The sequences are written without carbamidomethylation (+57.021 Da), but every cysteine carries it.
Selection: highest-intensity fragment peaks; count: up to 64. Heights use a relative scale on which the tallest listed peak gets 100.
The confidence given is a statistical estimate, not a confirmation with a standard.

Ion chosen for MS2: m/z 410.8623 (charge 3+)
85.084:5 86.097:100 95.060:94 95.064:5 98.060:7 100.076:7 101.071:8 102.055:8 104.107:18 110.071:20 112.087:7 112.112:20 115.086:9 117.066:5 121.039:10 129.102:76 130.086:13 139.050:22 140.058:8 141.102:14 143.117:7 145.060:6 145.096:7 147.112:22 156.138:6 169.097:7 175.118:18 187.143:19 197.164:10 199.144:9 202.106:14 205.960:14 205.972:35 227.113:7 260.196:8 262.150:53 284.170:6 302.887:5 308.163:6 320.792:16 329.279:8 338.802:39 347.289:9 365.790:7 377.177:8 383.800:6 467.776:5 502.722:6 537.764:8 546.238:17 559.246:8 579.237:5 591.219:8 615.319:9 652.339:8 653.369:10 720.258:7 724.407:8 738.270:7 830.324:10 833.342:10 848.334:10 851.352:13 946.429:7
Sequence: [Delta:H(2)C(2)]-ISRPGDSDDSR
Match confidence: 0.80
Other possibilities: nothing close
Observed mass: 1229.565 Da
What each peak is: 175.118 y1 | 262.150 y2 | 377.177 y3 | 579.237 y5 | 848.334 y8 | 502.722 y9++ | 546.238 y10++ | 652.339 b6 | 830.324 y8-H2O | 112.112 a1 | 199.144 a2 | 86.097 L/I immonium | 112.087 R-NH3 immonium

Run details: Derived from Mus musculus. Sample conditions: genotype: wild type; treatment: anti-MCCA antibody pull-down. Proteins were subjected to digestion with trypsin. The measurements used Q Exactive as the mass spectrometer and HCD for fragmentation.